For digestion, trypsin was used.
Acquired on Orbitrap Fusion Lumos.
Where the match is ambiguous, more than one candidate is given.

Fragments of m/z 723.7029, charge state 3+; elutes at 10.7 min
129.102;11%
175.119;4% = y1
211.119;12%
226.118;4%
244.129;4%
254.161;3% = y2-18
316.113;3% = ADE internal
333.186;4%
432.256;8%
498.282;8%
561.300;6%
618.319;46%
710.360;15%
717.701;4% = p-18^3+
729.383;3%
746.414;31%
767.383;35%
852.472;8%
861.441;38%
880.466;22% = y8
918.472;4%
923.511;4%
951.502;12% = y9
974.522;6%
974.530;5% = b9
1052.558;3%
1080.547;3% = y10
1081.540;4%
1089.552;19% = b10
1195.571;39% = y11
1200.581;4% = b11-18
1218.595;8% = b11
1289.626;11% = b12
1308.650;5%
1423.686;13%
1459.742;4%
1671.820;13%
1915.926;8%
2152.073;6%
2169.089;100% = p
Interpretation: LLGQTFRSADEAPEPTPSPR, good, 90%
Modifications: none
Chemical formula: C94H149N27O32
Monoisotopic mass: 2168.0862 Da
Precursor mass error: +0.3 ppm
Share of listed intensity explained: 44%
Backbone bonds with an ion: 5 of 19
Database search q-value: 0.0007
Residues the ladder does not order: L1-A9, P13-P19